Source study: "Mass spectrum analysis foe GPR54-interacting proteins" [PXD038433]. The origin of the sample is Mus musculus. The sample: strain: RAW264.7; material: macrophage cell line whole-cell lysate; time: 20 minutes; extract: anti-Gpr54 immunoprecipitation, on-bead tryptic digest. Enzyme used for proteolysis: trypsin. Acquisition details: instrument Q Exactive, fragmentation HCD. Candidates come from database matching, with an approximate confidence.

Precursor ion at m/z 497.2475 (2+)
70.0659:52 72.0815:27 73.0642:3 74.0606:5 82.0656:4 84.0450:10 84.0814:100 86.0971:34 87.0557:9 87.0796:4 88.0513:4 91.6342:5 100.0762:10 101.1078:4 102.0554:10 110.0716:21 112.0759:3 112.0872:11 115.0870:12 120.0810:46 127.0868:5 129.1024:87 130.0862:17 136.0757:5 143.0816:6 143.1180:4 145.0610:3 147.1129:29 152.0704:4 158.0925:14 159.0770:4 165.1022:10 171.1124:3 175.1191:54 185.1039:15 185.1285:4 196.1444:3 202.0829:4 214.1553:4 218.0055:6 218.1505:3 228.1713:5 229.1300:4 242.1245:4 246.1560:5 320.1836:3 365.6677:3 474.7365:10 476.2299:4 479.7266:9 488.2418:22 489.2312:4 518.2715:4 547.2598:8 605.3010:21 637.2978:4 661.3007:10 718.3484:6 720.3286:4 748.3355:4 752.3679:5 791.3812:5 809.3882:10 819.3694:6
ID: [Formyl]-RGFSANSAR
ID confidence: moderate, 80%
Neutral mass: 992.480 Da
Fragment matches: y1 (175.1191); y2 (246.1560); y5 (518.2715); y6 (605.3010); y7 (752.3679); y8 (809.3882); b1 (185.1039); b2 (242.1245); b4 (476.2299); b5 (547.2598); b6 (661.3007); b7 (748.3355); b8 (819.3694); y1-NH3 (158.0925); y2-NH3 (229.1300); y8-H2O (791.3812); b7-H2O++ (365.6677); p-H2O++ (488.2418); N immonium (87.0557); R-NH3 immonium (112.0872); F immonium (120.0810)